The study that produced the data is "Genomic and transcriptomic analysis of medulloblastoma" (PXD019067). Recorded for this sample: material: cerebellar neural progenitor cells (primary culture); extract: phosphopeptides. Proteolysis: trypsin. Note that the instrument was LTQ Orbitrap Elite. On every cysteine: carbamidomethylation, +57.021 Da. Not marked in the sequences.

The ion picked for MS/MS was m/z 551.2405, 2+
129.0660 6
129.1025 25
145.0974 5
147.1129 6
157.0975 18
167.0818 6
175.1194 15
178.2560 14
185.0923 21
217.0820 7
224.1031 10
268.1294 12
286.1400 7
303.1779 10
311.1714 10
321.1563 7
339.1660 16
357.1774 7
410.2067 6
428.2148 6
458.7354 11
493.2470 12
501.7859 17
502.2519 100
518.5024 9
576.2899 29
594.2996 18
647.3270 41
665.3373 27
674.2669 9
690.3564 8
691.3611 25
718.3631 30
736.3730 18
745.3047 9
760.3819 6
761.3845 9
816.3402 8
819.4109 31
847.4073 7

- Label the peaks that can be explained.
  precursor-H3PO4^2+ (502.2519), y6-H3PO4 (647.3270), y8-H3PO4 (819.4109), y7-H3PO4 (718.3631), y5-H3PO4 (576.2899), b2 (185.0923), a2 (157.0975), b4-H2O (339.1660), y1 (175.1194), b3-H2O (268.1294), y9-H3PO4^2+ (458.7354), y2 (303.1779), y6 (745.3047), y5 (674.2669), y7 (816.3402), b4 (357.1774), b3 (286.1400), int AG (129.0660), b2-H2O (167.0818), b5-H2O (410.2067), b5 (428.2148)

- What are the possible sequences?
  SPTAAGFS(+79.97)QR, 0.99